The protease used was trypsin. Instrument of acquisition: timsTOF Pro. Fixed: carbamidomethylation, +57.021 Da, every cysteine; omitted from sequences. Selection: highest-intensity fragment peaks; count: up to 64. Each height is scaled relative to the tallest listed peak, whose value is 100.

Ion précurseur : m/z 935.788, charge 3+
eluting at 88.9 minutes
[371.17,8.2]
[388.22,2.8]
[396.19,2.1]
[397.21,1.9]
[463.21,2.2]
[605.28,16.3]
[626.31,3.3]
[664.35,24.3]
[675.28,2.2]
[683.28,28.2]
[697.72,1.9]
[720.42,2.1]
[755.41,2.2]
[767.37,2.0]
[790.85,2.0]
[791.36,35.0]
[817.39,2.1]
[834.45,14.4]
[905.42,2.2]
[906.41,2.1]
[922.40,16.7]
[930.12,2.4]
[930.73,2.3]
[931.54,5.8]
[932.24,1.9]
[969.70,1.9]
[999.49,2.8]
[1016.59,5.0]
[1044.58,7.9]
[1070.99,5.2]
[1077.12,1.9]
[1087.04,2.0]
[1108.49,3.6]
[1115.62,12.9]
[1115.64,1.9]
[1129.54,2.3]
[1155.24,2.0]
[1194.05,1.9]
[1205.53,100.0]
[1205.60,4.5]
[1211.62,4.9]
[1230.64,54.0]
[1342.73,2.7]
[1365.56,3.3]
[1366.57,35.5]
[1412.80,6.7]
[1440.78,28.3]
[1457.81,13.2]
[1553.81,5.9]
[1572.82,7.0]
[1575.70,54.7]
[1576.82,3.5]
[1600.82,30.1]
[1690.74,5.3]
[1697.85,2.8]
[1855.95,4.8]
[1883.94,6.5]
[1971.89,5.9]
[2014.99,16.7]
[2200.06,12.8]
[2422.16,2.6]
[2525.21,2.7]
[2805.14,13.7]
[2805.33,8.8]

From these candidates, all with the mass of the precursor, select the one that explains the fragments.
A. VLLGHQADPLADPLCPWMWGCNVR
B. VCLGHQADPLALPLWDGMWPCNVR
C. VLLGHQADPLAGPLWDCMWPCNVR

Select A (VLLGHQADPLADPLCPWMWGCNVR). The counts of b and y ions that match are 21 for A, 1 for B and 6 for C.

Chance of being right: 99%
Ions assigned: 371.17: int. PLC; 397.21: int. ADPL; 605.28: y5; 664.35: b13²⁺; 683.28: y10²⁺; 791.36: y6; 834.45: b8; 922.40: y7; 1016.59: a10; 1044.58: b10; 1108.49: y8; 1115.62: b11; 1129.54: b20²⁺; 1205.53: y9; 1230.64: b12; 1365.56: y10; 1440.78: b14; 1572.82: a15; 1575.70: y12; 1600.82: b15; 1690.74: y13; 1697.85: b16; 1855.95: a17; 1883.94: b17; 1971.89: y16; 2014.99: b18; 2805.33: parent